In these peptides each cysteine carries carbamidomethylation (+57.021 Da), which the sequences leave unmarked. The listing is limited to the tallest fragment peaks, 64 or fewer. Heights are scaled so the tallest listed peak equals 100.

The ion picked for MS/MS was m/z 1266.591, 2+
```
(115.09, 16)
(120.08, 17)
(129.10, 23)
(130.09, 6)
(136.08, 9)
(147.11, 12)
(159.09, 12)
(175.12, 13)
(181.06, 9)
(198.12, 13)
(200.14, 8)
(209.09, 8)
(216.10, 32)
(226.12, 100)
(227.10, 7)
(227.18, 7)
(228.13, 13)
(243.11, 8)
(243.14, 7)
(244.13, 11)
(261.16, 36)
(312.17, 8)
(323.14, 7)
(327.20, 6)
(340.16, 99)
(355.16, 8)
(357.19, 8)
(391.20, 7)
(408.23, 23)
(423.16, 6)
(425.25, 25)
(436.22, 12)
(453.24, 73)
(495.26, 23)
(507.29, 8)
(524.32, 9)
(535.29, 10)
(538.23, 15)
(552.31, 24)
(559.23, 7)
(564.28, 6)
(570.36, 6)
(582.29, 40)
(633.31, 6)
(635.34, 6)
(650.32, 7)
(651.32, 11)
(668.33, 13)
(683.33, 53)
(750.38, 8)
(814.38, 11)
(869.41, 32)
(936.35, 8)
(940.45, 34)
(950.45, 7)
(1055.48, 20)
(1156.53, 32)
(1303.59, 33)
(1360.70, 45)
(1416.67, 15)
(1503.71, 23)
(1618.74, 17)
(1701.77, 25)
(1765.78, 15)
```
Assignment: SQPQNLVM[+15.9949]DSLFTDAWTSSFNK
Assignment confidence: almost certain
Formula: C111H166N28O38S | Cleavages seen: 17 of 21 | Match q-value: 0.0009 | Observed mass: 2531.167 Da | Order not shown by the fragments: S1-Q2, P3-L6
Labelled peaks: y1 = 147.11, y2 = 261.16, y3 = 408.23, y4 = 495.26, y5 = 582.29, y6 = 683.33, y7 = 869.41, y8 = 940.45, y9 = 1055.48, y10 = 1156.53, y11 = 1303.59, y12 = 1416.67, y13 = 1503.71, y14 = 1618.74, y15 = 1765.78, b2 = 216.10, b6 = 668.33, y1-H2O = 129.10, y1-NH3 = 130.09, y2-H2O = 243.14, y2-NH3 = 244.13, y3-NH3 = 391.20, y5-H2O = 564.28, y15-CH4SO = 1701.77, b5-NH3 = 538.23, b6-H2O = 650.32, b7-NH3 = 750.38, int QP-CO = 198.12, int NL-CO = 200.14, int QP = 226.12, int NL = 228.13, int QN = 243.11, int NLV = 327.20, int PQN = 340.16, int PQNL = 453.24, int PQNLV = 552.31, imm. F = 120.08, imm. W = 159.09

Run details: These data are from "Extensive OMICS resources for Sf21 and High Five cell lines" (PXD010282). The study covers Spodoptera frugiperda and Trichoplusia ni. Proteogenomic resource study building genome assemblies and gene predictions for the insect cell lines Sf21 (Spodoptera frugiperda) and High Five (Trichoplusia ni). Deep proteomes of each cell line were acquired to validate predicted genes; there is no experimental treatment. Peptides were produced with trypsin as the protease. Note that fragments of known charge are reported as if singly charged.